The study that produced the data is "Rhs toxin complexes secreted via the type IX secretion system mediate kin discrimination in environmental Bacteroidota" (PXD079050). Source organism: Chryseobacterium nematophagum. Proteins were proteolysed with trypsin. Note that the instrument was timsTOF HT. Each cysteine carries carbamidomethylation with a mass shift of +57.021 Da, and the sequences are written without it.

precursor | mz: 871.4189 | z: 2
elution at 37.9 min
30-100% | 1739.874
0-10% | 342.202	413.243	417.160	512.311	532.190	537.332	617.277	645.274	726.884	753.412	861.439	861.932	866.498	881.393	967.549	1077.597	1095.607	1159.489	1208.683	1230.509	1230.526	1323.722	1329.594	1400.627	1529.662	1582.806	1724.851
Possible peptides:
#1 LVEAVADYDETLM[Oxidation]EK (highly likely)
PTMs: oxidation on M13 | Formula: C75H120N16O29S | Intensity explained: 11% | Bond coverage: 6 of 14 | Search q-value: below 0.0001 | Species: Chryseobacterium nematophagum | Observed mass: 1740.823 Da
Matched peaks: 342.202 -> b(3) | 413.243 -> b(4) | 512.311 -> b(5) | 861.439 -> b(8) | 881.393 -> y(7) | 1159.489 -> y(9) | 1230.526 -> y(10) | 1329.594 -> y(11) | 1400.627 -> y(12) | 1529.662 -> y(13)
Likely also present: GTEEDIQTLTDKYVK (2+, m/z 870.45): 417.160 -> b(4) | 532.190 -> b(5) | 645.274 -> b(6) | 866.498 -> y(7) | 967.549 -> y(8) | 1095.607 -> y(9) | 1323.722 -> y(11)